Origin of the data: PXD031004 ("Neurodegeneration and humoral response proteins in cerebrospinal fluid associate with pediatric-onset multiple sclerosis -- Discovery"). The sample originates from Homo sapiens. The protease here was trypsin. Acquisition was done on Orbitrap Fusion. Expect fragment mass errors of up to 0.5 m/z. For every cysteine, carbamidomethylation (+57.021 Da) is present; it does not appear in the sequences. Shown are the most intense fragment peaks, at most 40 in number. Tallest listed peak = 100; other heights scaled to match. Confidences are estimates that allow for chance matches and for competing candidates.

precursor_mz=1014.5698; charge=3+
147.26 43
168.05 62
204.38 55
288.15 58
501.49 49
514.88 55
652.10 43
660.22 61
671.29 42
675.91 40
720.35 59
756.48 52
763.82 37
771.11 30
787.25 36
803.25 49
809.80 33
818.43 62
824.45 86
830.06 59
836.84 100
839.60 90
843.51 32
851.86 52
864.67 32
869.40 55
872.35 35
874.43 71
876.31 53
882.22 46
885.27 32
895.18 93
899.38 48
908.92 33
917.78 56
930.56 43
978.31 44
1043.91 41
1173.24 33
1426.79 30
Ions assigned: 147.26 = y1, 204.38 = y2, 771.11 = y21(3+), 818.43 = b14(2+), 874.43 = b15(2+)
Sequence: FWLFHILLLSAPPVLFVVYSMHRAGK
Est. probability: 60%
Lower-ranked matches: nothing close